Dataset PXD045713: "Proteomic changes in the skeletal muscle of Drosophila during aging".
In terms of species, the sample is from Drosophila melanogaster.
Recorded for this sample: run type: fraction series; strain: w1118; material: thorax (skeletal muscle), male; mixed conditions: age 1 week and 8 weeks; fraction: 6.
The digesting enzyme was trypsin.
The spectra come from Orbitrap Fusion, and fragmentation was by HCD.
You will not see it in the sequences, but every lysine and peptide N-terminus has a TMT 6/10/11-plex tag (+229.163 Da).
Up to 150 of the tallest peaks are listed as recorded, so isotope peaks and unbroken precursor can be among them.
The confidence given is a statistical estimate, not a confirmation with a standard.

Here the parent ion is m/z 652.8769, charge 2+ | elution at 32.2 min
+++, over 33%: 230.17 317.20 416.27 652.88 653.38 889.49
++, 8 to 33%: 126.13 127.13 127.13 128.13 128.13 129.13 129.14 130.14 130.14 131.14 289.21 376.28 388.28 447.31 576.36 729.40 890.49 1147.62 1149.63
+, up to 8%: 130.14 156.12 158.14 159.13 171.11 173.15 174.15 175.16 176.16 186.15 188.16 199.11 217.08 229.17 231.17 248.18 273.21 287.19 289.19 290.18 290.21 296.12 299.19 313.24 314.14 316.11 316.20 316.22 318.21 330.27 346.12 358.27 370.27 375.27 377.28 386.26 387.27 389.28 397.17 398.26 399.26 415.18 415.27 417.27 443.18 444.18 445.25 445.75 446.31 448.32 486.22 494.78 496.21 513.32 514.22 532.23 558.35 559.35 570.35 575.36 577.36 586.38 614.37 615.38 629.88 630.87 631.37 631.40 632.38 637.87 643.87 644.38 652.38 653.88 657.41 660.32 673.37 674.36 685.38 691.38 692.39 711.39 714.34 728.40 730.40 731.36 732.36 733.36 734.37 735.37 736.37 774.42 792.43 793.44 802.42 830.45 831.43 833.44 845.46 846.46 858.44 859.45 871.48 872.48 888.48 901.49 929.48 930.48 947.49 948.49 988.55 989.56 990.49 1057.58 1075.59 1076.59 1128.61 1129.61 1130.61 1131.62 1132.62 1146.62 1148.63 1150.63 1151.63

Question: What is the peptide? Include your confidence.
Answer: SVPTDEAK - firm, 99%

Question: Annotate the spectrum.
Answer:
y1	376.28
y2	447.31
y3	576.36
y4	691.38
y5	792.43
y6	889.49
y6++	445.25
y7	988.55
y7++	494.78
b1	317.20
b2	416.27
b3	513.32
b4	614.37
b5	729.40
b6	858.44
b7	929.48
y1-H2O	358.27
y3-H2O	558.35
y4-H2O	673.37
y4-NH3	674.36
y5-H2O	774.42
y6-H2O	871.48
b2-H2O	398.26
b5-H2O	711.39
a1	289.21
a2	388.28
a4	586.38
a6	830.45
a7	901.49
parent-H2O++	643.87
parent++	652.88
internal PT-CO	171.11
internal PT	199.11
internal TD	217.08
internal PTD-H2O	296.12
internal PTD	314.14
internal DEA	316.11
internal TDE	346.12
internal PTDE	443.18
internal PTDEA	514.22
whole tag	230.17
tag reporter	126.13
tag reporter	127.13
tag reporter	127.13
tag reporter	128.13
tag reporter	128.13
tag reporter	129.13
tag reporter	129.14
tag reporter	130.14
tag reporter	130.14
tag reporter	130.14
tag reporter	131.14
whole tag isotope	231.17
a1 isotope	290.21
b1 isotope	318.21
y1 isotope	377.28
a2 isotope	389.28
b2-H2O isotope	399.26
b2 isotope	417.27
internal PTDE isotope	444.18
y6++ isotope	445.75
y2 isotope	448.32
y3-H2O isotope	559.35
y3 isotope	577.36
b4 isotope	615.38
parent-H2O++ isotope	644.38
parent++ isotope	653.38
parent++ 2nd isotope	653.88
y4 isotope	692.39
b5 isotope	730.40
y5 isotope	793.44
b6 isotope	859.45
y6-H2O isotope	872.48
y6 isotope	890.49
b7 isotope	930.48
y7 isotope	989.56

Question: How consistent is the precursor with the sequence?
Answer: Calculation gives m/z 652.8767, hence an error of +0.2 ppm.

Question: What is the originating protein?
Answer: RH21315p (Rab11, Q8IGH2), residues 133 to 140; it is shared, with other genes numbering 1.